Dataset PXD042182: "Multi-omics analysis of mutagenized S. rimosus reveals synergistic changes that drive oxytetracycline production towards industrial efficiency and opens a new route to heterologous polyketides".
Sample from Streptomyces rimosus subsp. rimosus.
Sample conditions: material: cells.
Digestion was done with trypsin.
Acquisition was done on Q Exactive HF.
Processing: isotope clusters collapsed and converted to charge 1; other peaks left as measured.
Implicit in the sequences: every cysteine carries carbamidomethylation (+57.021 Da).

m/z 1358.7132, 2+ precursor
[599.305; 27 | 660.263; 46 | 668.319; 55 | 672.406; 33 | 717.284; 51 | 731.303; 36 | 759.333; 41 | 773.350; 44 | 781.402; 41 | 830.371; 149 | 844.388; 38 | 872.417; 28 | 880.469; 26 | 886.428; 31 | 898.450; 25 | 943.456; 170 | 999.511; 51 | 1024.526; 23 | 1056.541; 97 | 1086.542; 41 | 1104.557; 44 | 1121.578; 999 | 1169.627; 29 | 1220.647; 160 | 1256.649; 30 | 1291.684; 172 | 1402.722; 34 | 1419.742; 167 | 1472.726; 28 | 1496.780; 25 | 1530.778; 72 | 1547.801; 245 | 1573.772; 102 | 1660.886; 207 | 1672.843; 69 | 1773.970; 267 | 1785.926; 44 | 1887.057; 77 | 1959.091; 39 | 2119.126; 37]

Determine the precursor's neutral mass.
2715.412 Da; that is (m/z − 1.00728) times 2.

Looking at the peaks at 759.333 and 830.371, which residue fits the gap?
Here the gap is 71.038, a match for alanine (A) with its residue mass of 71.037.

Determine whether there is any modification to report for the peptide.
No.

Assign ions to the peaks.
668.319 y5+; 781.402 y6+; 880.469 y7+; 1024.526 y9+; 1121.578 y10+; 1220.647 y11+; 1291.684 y12+; 1419.742 y13+; 1547.801 y14+; 1660.886 y15+; 1773.970 y16+; 1887.057 y17+; 599.305 b6+; 759.333 b7+; 830.371 b8+; 943.456 b9+; 1056.541 b10+; 1169.627 b11+; 1496.780 b14+; 1104.557 y10-NH3+; 1402.722 y13-NH3+; 1530.778 y14-NH3+; 2119.126 b21-NH3+

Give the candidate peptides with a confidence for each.
IAVDEACAILLQQAVPGSVLSCVFR - high

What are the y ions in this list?
y5, y6, y7, y9, y10, y11, y12, y13, y14, y15, y16 and y17.